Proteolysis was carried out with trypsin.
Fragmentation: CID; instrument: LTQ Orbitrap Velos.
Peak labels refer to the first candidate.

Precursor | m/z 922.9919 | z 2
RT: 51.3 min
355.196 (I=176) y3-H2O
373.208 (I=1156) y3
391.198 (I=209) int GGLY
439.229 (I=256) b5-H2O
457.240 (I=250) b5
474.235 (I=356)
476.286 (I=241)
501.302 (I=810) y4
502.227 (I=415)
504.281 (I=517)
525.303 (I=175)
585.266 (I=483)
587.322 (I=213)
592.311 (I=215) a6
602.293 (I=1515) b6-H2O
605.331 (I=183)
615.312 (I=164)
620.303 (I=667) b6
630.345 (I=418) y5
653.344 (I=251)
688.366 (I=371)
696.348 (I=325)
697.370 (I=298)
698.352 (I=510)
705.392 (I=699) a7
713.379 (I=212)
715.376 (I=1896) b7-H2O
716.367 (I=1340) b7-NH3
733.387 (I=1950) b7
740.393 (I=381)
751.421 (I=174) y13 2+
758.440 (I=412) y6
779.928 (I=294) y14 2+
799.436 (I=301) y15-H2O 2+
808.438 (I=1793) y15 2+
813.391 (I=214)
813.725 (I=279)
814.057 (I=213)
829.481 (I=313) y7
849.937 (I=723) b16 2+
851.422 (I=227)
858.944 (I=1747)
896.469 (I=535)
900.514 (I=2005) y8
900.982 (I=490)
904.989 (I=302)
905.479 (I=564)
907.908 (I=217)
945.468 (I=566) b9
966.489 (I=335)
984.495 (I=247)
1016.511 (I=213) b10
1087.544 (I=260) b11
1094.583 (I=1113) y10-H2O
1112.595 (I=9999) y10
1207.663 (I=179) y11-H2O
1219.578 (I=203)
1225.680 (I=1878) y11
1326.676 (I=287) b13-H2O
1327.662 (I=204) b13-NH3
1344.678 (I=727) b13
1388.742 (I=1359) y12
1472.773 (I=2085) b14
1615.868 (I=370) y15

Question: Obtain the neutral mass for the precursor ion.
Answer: Neutral mass = 2 × (m/z − 1.00728) = 1843.969 Da.

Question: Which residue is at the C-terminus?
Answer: Residue: lysine (K).

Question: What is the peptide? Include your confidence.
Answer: TQGGLYIPDAAKEKPQ[+0.9840]K - good, 95%

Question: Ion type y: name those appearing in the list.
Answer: y3, y4, y5, y6, y7, y8, y10, y11, y12, y13, y14 and y15.